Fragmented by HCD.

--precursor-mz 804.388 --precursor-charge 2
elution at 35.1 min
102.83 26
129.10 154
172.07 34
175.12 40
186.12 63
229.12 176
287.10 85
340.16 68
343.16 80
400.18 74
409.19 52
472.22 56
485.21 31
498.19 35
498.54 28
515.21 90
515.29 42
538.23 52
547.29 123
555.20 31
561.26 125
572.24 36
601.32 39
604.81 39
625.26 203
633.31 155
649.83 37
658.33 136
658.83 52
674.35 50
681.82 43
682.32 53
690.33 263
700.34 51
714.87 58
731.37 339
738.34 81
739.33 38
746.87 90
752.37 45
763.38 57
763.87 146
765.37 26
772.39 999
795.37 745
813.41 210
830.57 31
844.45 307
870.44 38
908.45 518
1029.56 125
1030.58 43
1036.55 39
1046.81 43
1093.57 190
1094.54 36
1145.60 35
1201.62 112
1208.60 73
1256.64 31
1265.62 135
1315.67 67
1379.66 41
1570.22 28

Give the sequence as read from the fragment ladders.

Taking the precursor at m/z 804.388 with its charge of 2+, we get a neutral mass of 1606.761 Da.

From a start of water plus a proton (19.018), the y ions read from the C-terminal end:
y1 175.12: +156.10 = R
y3 409.19: +234.07 = a gap (could be M(+15.99) + S, in either order)
y4 538.23: +129.04 = E
y5 625.26: +87.03 = S
y6 738.34: +113.08 = L/I
y7 795.37: +57.03 = G
y8 908.45: +113.08 = L/I
y9 1036.55: +128.10 = K
y10 1093.57: +57.02 = G
y11 1208.60: +115.03 = D
y12 1265.62: +57.02 = G
y13 1379.66: +114.04 = N
Spacing between the final y ion and MH+: 228.11 = a gap (could be D + L/I, or E + V, or M + P, in either order)

For the b series, read from the N-terminus and start from a proton (1.007):
b2 229.12: +228.11 = a gap (could be D + L/I, or E + V, or M + P, in either order)
b3 343.16: +114.04 = N
b4 400.18: +57.02 = G
b5 515.21: +115.03 = D
b6 572.24: +57.03 = G
b7 700.34: +128.10 = K
b8 813.41: +113.07 = L/I
b9 870.44: +57.03 = G

Sequence with mass gaps: [gap 228.11]NGDGKLGLSE[gap 234.07]R. L stands for leucine or isoleucine, which have the same mass.

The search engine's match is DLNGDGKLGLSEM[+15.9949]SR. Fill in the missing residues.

228.11: DL, 228.111 by calculation
234.07: M[+15.9949]S, 234.067 by calculation
Peptide mass: 1606.762 Da (calculated).

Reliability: near certain, 99%
Peaks accounted for: 175.12 (y1), 186.12 (internal GK), 229.12 (b2), 287.10 (internal NGD), 343.16 (b3), 400.18 (b4), 409.19 (y3), 498.19 (b5-NH3), 515.21 (b5), 515.29 (y10-CH4SO^2), 538.23 (y4), 547.29 (y10^2), 555.20 (b6-NH3), 561.26 (y5-CH4SO), 572.24 (b6), 601.32 (y12-CH4SO^2), 604.81 (y11^2), 625.26 (y5), 633.31 (y12^2), 658.33 (y13-CH4SO^2), 674.35 (y6-CH4SO), 681.82 (y13-NH3^2), 682.32 (b7-H2O), 690.33 (y13^2), 700.34 (b7), 731.37 (y7-CH4SO), 738.34 (y6), 746.87 (y14^2), 772.39 (parent-CH4SO^2), 795.37 (y7), 813.41 (b8), 844.45 (y8-CH4SO), 870.44 (b9), 908.45 (y8), 1029.56 (y10-CH4SO), 1036.55 (y9), 1093.57 (y10), 1201.62 (y12-CH4SO), 1208.60 (y11), 1265.62 (y12), 1379.66 (y13)